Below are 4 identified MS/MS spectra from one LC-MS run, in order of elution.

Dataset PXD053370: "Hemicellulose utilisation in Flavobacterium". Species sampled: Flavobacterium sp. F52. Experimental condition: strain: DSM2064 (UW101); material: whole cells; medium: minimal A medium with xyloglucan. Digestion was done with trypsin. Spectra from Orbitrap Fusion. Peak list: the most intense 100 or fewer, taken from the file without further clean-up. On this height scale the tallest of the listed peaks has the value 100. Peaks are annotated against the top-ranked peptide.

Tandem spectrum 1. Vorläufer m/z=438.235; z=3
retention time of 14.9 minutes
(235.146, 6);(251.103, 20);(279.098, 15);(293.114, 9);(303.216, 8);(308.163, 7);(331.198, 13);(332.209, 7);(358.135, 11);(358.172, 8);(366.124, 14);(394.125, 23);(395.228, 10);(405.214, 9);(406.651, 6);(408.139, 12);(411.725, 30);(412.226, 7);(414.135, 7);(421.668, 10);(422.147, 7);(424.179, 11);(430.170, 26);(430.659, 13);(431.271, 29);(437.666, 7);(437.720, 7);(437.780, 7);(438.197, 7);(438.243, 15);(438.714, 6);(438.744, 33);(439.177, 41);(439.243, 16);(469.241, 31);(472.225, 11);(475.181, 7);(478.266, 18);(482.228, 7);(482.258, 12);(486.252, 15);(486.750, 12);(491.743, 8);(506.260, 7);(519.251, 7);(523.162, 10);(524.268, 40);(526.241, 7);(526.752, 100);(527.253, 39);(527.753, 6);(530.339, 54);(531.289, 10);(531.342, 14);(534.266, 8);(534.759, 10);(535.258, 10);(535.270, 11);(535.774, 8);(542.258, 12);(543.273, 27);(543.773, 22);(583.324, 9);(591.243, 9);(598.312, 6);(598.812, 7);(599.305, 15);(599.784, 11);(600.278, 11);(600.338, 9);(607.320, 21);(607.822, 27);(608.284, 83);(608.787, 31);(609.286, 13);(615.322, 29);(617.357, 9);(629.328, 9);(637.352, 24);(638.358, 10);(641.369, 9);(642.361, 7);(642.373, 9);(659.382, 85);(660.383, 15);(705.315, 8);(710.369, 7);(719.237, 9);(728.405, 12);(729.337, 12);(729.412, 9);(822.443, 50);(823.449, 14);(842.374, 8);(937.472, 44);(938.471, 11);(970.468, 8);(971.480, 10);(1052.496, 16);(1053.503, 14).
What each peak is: 331.198 -> y3 +SPK | 478.266 -> y4 +F | 615.322 -> y5 +H | 308.163 -> y5²⁺ | 728.405 -> y6 +L | 971.480 -> y8 +DQ | 486.252 -> y8²⁺ | 543.273 -> y9²⁺ +N | 607.320 -> y10²⁺ +K | 405.214 -> y10³⁺ | 535.270 -> b9²⁺ | 534.266 -> y9-H2O²⁺ | 534.759 -> y9-NH3²⁺ | 598.312 -> y10-H2O²⁺ | 598.812 -> y10-NH3²⁺ | 1052.496 -> b9-NH3 | 526.752 -> b9-NH3²⁺ | 358.135 -> int NDQ | 358.172 -> int KND | 486.750 -> y8²⁺ M+1 | 527.253 -> b9-NH3²⁺ M+1 | 527.753 -> b9-NH3²⁺ M+2 | 535.258 -> y9-NH3²⁺ M+1 | 535.774 -> b9²⁺ M+1 | 543.773 -> y9²⁺ M+1 | 607.822 -> y10²⁺ M+1 | 729.412 -> y6 M+1 | 1053.503 -> b9-NH3 M+1
Best candidate: VKNDQLHFSPK, 0.99
Residues the ladder does not order: D4-Q5, P10-K11

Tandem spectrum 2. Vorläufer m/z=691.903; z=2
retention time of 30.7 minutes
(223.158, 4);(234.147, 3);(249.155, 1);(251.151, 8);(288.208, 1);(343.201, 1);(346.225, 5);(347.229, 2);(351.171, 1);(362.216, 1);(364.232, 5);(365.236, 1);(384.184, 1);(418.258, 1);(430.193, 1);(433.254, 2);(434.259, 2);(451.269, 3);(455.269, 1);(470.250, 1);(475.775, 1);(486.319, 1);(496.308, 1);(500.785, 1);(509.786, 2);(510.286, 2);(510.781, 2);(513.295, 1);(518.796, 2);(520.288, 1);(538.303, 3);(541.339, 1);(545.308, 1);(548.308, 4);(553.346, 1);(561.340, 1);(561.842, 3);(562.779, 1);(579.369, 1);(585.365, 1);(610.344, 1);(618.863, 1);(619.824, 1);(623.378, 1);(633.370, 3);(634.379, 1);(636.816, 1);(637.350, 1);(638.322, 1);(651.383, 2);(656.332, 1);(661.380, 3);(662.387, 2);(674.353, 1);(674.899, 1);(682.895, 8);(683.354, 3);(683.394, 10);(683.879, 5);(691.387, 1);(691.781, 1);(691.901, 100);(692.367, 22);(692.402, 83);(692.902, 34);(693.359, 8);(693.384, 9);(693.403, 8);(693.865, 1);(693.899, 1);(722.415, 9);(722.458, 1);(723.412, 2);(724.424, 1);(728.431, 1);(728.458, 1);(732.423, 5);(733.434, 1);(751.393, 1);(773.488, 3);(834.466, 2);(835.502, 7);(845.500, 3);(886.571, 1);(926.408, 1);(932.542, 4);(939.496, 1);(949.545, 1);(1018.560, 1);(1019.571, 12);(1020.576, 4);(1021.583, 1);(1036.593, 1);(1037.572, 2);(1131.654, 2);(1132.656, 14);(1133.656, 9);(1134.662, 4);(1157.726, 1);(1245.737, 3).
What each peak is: 234.147 -> y2 +SK | 548.308 -> y5 +NSI | 661.380 -> y6 +L | 732.423 -> y7 +A | 845.500 -> y8 +I | 932.542 -> y9 +S | 1019.571 -> y10 +S | 510.286 -> y10²⁺ | 1132.656 -> y11 +L | 1245.737 -> y12 +L | 623.378 -> y12²⁺ | 251.151 -> b2 +HL | 364.232 -> b3 +L | 451.269 -> b4 +S | 538.303 -> b5 +S | 651.383 -> b6 +I | 722.415 -> b7 +A | 835.502 -> b8 +L | 418.258 -> b8²⁺ | 949.545 -> b9 +N | 1036.593 -> b10 +S | 518.796 -> b10²⁺ | 618.863 -> b12²⁺ +IS | 346.225 -> b3-H2O | 433.254 -> b4-H2O | 520.288 -> b5-H2O | 633.370 -> b6-H2O | 1018.560 -> b10-H2O | 509.786 -> b10-H2O²⁺ | 1131.654 -> b11-H2O | 610.344 -> b12-NH3²⁺ | 223.158 -> a2 | 682.895 -> p-H2O²⁺ | 683.394 -> p-NH3²⁺ | 691.901 -> p²⁺ | 347.229 -> b3-H2O M+1 | 365.236 -> b3 M+1 | 634.379 -> b6-H2O M+1 | 662.387 -> y6 M+1 | 692.402 -> p²⁺ M+1 | 692.902 -> p²⁺ M+2 | 693.403 -> p²⁺ M+3 | 723.412 -> b7 M+1 | 1020.576 -> y10 M+1 | 1021.583 -> y10 M+2 | 1133.656 -> y11 M+1 | 1134.662 -> y11 M+2
Best candidate: HLLSSIALNSISK, 0.99
Residues the ladder does not order: none

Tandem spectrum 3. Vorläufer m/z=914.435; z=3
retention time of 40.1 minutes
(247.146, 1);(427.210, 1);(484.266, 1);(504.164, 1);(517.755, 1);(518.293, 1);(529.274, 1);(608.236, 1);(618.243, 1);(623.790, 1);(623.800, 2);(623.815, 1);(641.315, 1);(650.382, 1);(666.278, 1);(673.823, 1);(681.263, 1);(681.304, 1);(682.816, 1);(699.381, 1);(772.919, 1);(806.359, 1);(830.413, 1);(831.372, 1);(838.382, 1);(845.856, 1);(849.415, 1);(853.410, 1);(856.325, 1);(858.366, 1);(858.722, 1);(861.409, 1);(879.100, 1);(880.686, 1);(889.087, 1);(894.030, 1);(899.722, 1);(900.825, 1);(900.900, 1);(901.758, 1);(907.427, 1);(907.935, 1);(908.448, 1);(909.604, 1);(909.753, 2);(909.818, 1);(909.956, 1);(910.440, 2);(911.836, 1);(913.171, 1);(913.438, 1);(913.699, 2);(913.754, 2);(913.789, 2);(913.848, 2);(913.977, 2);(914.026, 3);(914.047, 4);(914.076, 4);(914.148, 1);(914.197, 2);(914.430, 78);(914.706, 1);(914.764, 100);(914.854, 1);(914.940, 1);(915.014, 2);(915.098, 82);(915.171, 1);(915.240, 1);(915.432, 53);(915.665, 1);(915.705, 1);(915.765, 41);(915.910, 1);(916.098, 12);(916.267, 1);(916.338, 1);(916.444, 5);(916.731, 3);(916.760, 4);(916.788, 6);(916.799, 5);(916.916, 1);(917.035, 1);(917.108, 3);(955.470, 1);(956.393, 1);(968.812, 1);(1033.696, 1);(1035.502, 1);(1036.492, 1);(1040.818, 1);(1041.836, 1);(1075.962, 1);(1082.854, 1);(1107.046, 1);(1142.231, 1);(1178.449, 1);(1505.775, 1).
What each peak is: 517.755 -> y8²⁺ | 623.800 -> y10²⁺ +PD | 666.278 -> b6 | 831.372 -> y6-H2O | 682.816 -> b12-NH3²⁺ | 908.448 -> p-H2O³⁺
Best candidate: KYGSDDNFDIIINPDKGDMEIWR, 0.90
Residues the ladder does not order: K1-D6, N7-N13, P14-D15, K16-R23

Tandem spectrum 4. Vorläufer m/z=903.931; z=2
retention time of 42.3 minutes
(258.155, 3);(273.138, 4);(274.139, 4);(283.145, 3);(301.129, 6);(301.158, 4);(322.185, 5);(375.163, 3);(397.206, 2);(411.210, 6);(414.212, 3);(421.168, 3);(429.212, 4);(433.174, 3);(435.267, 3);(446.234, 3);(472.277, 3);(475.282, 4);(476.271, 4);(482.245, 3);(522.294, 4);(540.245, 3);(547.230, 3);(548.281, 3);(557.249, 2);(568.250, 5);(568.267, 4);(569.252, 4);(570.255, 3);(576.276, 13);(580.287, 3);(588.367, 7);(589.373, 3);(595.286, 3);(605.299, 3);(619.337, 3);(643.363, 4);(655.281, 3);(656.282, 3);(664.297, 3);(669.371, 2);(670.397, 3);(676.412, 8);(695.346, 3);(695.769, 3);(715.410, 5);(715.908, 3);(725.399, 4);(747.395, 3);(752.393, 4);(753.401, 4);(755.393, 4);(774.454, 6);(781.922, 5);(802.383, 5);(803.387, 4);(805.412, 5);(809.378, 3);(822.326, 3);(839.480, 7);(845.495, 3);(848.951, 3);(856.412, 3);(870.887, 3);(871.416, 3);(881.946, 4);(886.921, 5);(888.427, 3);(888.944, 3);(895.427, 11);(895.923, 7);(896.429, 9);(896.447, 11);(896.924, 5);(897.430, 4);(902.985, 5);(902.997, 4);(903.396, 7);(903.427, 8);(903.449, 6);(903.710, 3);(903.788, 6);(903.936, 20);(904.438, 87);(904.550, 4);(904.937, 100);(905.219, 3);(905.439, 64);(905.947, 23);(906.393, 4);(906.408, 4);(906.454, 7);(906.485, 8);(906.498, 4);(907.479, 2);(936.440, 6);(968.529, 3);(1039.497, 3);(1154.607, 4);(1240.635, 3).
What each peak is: 522.294 -> y4 | 936.440 -> y8 | 301.129 -> b2 +NW | 414.212 -> b3 +I | 871.416 -> b7 | 1039.497 -> b9-NH3 | 273.138 -> a2 | 895.427 -> p-NH3²⁺ | 903.936 -> p²⁺ | 895.923 -> p-NH3²⁺ M+1 | 896.429 -> p-NH3²⁺ M+2 | 896.924 -> p-NH3²⁺ M+3
Best candidate: NWIDQLTQGDNFIDK, 0.90
Residues the ladder does not order: N1-W2, D4-T7, Q8-N11, F12-K15
Probably co-isolated: FGTDFSADQYGAIIFR [z=2] - 322.185 -> y2 | 421.168 -> b4 | 435.267 -> y3 | 676.412 -> y6 | 839.480 -> y7 | 1240.635 -> y11